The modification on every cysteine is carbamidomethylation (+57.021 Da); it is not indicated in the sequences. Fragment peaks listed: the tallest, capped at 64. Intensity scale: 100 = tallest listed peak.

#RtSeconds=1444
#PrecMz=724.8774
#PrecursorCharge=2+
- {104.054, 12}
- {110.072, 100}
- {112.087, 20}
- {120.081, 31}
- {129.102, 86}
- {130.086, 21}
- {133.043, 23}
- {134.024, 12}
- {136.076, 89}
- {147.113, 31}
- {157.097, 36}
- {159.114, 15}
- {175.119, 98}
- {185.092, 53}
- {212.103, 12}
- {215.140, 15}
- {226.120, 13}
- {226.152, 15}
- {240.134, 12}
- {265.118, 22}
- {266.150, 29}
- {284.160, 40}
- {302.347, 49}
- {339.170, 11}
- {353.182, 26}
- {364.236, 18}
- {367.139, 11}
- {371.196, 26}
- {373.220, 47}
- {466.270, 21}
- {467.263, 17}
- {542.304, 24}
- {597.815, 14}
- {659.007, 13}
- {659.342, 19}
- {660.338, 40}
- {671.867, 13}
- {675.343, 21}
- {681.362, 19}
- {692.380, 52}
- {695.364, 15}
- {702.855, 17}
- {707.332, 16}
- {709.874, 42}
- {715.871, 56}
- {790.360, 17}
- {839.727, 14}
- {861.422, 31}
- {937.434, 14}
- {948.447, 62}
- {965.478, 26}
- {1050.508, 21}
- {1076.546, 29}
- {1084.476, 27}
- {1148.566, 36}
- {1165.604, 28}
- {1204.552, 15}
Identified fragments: 175.119 (y1), 373.220 (y3), 692.380 (y5), 965.478 (y8), 1165.604 (y10), 681.362 (y12++), 185.092 (b2), 284.160 (b3), 371.196 (b4), 1076.546 (b10), 861.422 (y7-NH3), 948.447 (y8-NH3), 1148.566 (y10-NH3), 266.150 (b3-H2O), 353.182 (b4-H2O), 466.270 (b5-H2O), 157.097 (a2), 715.871 (precursor-H2O++), 112.087 (immonium R-NH3), 136.076 (immonium Y)
Peptide: SPVSLSGEYRPTR
Probability correct: 99%
Modifications: none
Calculated monoisotopic mass: 1447.7419 Da
Error: -1.2 ppm
Matched intensity: 49%
Cleavages seen: 8 of 12
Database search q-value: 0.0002
Neutral mass: 1447.740 Da
Residues the ladder does not order: S6-E8, Y9-R10, P11-T12

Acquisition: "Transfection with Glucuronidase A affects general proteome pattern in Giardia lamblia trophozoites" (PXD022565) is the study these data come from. The sample material stems from Giardia duodenalis assemblage B. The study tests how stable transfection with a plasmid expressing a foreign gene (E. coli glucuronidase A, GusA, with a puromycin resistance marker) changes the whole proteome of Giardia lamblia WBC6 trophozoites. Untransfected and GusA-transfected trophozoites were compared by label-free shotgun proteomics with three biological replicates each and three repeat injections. Enzyme used for proteolysis: trypsin. The mass spectrometer used was Q Exactive HF, with HCD as the fragmentation method.